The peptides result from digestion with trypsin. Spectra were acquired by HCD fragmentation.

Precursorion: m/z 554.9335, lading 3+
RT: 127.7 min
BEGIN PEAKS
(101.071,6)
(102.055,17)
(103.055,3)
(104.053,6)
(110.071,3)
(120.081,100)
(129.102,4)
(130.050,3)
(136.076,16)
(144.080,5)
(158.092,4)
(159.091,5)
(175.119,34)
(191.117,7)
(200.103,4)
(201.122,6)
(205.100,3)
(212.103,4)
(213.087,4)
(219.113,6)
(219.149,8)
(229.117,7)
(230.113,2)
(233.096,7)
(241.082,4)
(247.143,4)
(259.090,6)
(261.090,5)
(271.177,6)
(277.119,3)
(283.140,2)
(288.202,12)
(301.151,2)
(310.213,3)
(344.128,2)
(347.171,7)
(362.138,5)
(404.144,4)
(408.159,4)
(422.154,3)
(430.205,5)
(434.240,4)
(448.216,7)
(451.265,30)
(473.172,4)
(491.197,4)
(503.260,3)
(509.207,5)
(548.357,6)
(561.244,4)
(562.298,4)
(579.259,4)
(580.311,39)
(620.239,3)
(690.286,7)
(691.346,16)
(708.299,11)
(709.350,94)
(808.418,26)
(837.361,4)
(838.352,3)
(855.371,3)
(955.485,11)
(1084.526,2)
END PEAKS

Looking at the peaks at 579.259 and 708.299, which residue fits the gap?
Here the gap is 129.040, a match for glutamate (E) with its residue mass of 129.043.

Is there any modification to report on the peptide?
No.

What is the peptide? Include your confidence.
FAQTMEFVEEYLR
Confidence: firm, 99%

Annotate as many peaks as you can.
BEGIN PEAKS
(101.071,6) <imm Q>
(102.055,17) <imm E>
(103.055,3) <?>
(104.053,6) <imm M>
(110.071,3) <?>
(120.081,100) <imm F>
(129.102,4) <?>
(130.050,3) <?>
(136.076,16) <imm Y>
(144.080,5) <?>
(158.092,4) <y1-NH3>
(159.091,5) <?>
(175.119,34) <y1>
(191.117,7) <a2>
(200.103,4) <internal AQ>
(201.122,6) <internal VE-CO>
(205.100,3) <internal TM-CO>
(212.103,4) <internal QT-H2O>
(213.087,4) <?>
(219.113,6) <b2>
(219.149,8) <internal FV-CO>
(229.117,7) <internal VE>
(230.113,2) <internal QT>
(233.096,7) <internal TM>
(241.082,4) <internal EE-H2O>
(247.143,4) <internal FV>
(259.090,6) <internal EE>
(261.090,5) <internal ME>
(271.177,6) <y2-NH3>
(277.119,3) <internal EF>
(283.140,2) <internal AQT-H2O>
(288.202,12) <y2>
(301.151,2) <internal AQT>
(310.213,3) <?>
(344.128,2) <internal TME-H2O>
(347.171,7) <b3>
(362.138,5) <internal TME>
(404.144,4) <internal EEY-H2O>
(408.159,4) <internal MEF>
(422.154,3) <internal EEY>
(430.205,5) <b4-H2O>
(434.240,4) <y3-NH3>
(448.216,7) <b4>
(451.265,30) <y3>
(473.172,4) <?>
(491.197,4) <?>
(503.260,3) <?>
(509.207,5) <internal TMEF>
(548.357,6) <?>
(561.244,4) <b5-H2O>
(562.298,4) <y4-H2O>
(579.259,4) <b5>
(580.311,39) <y4>
(620.239,3) <?>
(690.286,7) <b6-H2O>
(691.346,16) <y5-H2O>
(708.299,11) <b6>
(709.350,94) <y5>
(808.418,26) <y6>
(837.361,4) <b7-H2O>
(838.352,3) <b7-NH3>
(855.371,3) <b7>
(955.485,11) <y7>
(1084.526,2) <y8>
END PEAKS

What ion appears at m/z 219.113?
The m/z 219.113 peak is b2, meaning the first 2 residues (FA), charge 1+.